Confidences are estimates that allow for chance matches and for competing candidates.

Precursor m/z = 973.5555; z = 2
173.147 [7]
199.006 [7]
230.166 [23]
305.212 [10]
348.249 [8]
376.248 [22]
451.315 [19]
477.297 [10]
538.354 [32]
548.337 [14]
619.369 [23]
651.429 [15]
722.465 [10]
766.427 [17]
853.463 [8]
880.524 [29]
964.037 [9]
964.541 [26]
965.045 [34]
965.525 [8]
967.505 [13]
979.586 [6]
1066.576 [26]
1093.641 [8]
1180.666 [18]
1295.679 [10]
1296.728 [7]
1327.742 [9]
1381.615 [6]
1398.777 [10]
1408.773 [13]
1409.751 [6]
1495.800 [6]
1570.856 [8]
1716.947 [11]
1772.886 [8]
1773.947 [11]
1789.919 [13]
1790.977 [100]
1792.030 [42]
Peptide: (+304.21)-ATAAFSNVGTAISK(+304.21) (confidence 0.99)
PTMs: a TMTpro tag on the N-terminus and a TMTpro tag on K14; Elemental formula: C74[13C]14H146N18[15N]4O26; Error: -8.5 ppm; Intensity explained: 61%; Order taken from the database: G9-T10
Peak annotations:
173.147 [7] [none]
199.006 [7] [none]
230.166 [23] [none]
305.212 [10] [tag ion]
348.249 [8] [a1+]
376.248 [22] [b1+]
451.315 [19] [y1+]
477.297 [10] [b2+]
538.354 [32] [y2+]
548.337 [14] [b3+]
619.369 [23] [b4+]
651.429 [15] [y3+]
722.465 [10] [y4+]
766.427 [17] [b5+]
853.463 [8] [b6+]
880.524 [29] [y6+]
964.037 [9] [none]
964.541 [26] [parent-H2O++]
965.045 [34] [parent-NH3++]
965.525 [8] [none]
967.505 [13] [b7+]
979.586 [6] [y7+]
1066.576 [26] [b8+]
1093.641 [8] [y8+]
1180.666 [18] [y9+]
1295.679 [10] [b11+]
1296.728 [7] [none]
1327.742 [9] [y10+]
1381.615 [6] [none]
1398.777 [10] [y11+]
1408.773 [13] [b12+]
1409.751 [6] [none]
1495.800 [6] [b13+]
1570.856 [8] [y13+]
1716.947 [11] [none]
1772.886 [8] [none]
1773.947 [11] [none]
1789.919 [13] [none]
1790.977 [100] [none]
1792.030 [42] [none]

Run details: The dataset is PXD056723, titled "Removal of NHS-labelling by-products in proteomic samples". The study covers Homo sapiens and Bos taurus. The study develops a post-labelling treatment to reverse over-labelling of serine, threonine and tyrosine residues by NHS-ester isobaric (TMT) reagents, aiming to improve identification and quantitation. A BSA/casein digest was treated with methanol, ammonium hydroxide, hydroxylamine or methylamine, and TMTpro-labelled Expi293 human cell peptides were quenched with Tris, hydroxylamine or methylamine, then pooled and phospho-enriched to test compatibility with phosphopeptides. Conditions of this sample: strain: Expi293; material: cell line tryptic peptides; treatment: Tris quench. Proteins were subjected to digestion with trypsin. Instrument and fragmentation method: Orbitrap Ascend, HCD.